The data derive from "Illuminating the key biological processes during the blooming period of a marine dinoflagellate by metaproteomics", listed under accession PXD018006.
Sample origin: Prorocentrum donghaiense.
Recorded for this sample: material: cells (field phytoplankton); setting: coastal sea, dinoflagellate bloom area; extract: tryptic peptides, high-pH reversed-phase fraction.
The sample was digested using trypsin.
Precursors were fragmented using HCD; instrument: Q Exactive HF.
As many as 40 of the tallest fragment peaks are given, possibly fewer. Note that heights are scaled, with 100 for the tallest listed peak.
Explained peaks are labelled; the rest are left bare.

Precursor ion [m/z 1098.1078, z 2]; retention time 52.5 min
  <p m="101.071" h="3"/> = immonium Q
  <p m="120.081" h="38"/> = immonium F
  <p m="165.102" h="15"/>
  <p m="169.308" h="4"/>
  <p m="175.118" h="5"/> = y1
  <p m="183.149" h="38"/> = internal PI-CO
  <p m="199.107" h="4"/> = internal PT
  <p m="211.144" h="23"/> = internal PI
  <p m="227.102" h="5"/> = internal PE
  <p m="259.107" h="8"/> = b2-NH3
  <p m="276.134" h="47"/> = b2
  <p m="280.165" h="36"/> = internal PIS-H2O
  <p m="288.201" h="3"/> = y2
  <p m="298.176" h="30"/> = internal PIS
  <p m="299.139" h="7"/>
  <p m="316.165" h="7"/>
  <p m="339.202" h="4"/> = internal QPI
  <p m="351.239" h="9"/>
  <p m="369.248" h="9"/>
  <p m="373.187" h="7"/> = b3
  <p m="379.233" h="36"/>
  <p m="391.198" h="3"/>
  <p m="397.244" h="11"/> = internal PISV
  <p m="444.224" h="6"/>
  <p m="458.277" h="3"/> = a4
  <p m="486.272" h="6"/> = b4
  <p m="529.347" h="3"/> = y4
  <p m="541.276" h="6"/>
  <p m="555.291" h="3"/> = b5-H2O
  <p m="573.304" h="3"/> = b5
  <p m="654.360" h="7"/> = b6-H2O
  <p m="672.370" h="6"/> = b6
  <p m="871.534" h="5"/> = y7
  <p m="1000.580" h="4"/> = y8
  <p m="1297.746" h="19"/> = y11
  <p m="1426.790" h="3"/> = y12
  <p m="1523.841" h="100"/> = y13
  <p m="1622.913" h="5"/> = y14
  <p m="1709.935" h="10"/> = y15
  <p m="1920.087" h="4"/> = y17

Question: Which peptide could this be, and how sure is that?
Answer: FQPISVPEPTVEQTIQILR
Conf.: firm, 99%

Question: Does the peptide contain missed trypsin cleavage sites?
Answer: No site was missed.

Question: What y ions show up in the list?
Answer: y1, y2, y4, y7, y8, y11, y12, y13, y14, y15 and y17.

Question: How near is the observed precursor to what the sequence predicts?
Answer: The m/z should be 1098.1072 in theory, so the error is +0.6 ppm.

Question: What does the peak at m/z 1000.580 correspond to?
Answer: What appears at m/z 1000.580 is y8, namely the last 8 residues (EQTIQILR), charge 1+.